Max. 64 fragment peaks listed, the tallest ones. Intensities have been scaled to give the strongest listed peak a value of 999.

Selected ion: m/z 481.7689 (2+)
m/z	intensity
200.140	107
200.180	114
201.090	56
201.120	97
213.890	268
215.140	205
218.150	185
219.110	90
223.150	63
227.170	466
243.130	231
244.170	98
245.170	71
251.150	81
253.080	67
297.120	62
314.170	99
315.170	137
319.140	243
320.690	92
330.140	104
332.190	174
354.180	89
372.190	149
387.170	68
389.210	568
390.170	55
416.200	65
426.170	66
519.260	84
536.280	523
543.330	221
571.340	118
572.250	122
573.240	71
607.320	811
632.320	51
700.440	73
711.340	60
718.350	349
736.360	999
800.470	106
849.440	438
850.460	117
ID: ILEAFGNAK, probability 0.90 / LLEAFGNAK, probability 0.10
The I/L forms fit the peaks equally well.
Chemical formula: C44H71N11O13
Theoretical neutral mass: 961.5233 Da
Share of listed intensity explained: 66%
Bonds covered: 7 of 8
Measured neutral mass: 961.523 Da
Peak identities, taking the likeliest candidate:
y2-H2O 200.140
y2-NH3 201.120
y2 218.150
int. AF 219.110
b2 227.170
int. LEA 314.170
y3-NH3 315.170
int. FGN 319.140
y3 332.190
y4-NH3 372.190
y4 389.210
y5-NH3 519.260
y5 536.280
y6 607.320
y7-H2O 718.350
y7 736.360
y8 849.440

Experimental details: The biological source of the sample is Rattus norvegicus. Cleavage enzyme: trypsin. These spectra were measured on Q Exactive HF-X.